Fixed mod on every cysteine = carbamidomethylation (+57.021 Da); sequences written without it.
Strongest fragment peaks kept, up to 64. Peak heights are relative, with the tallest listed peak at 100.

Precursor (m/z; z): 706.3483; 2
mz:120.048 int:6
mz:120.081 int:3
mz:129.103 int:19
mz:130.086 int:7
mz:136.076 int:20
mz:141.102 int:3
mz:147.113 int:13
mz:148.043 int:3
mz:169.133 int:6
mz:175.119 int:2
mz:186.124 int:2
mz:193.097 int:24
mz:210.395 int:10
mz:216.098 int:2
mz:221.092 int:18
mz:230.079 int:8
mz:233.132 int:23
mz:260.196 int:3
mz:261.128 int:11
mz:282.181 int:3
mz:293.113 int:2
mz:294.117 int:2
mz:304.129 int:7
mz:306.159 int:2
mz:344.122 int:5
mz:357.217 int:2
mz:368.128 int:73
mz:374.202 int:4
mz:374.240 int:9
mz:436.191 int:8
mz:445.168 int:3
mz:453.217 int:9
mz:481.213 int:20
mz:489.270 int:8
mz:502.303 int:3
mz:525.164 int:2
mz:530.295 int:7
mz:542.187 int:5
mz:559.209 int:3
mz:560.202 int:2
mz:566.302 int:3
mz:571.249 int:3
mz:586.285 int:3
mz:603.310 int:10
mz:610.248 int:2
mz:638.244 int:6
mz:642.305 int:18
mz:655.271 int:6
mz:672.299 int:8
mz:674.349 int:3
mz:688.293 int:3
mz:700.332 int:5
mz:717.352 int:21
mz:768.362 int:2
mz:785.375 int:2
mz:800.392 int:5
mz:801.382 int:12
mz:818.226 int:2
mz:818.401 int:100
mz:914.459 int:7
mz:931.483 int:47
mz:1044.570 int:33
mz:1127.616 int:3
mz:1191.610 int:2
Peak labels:
mz,ion
147.113,y1 +K
260.196,y2 +I
374.240,y3 +N
489.270,y4 +D
603.310,y5 +N
717.352,y6 +N
818.401,y7 +T
931.483,y8 +I
1044.570,y9 +L
1191.610,y10 +M[Oxidation]
221.092,b2 +GY
368.128,b3 +M[Oxidation]
481.213,b4 +L
129.103,y1-H2O
130.086,y1-NH3
357.217,y3-NH3
586.285,y5-NH3
700.332,y6-NH3
800.392,y7-H2O
801.382,y7-NH3
914.459,y8-NH3
304.129,b3-CH4SO
530.295,b5-CH4SO
193.097,a2
453.217,a4
674.349,prec-CH4SO++
216.098,int. TN
230.079,int. ND
233.132,int. M[Oxidation]L-CO
261.128,int. M[Oxidation]L
344.122,int. NND
445.168,int. TNND
136.076,Imm-Y
Sequence: GYM[Oxidation]LITNNDNIK (0.99)
Modifications: oxidation on M3 | Molecular formula: C60H98N16O21S | Monoisotopic mass: 1410.6813 Da | Mass error: +0.5 ppm | Share of listed intensity explained: 81% | Cleavages seen: 10 of 11 | Species: Clostridioides difficile | Precursor neutral mass: 1410.682 Da

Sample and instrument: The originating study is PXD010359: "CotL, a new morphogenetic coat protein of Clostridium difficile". Source species: Clostridioides difficile 630. The sample: strain: 630; material: spores; extract: total spore proteins, urea 8 M. The proteins had been digested by trypsin. Instrument and fragmentation method: Q Exactive HF, HCD.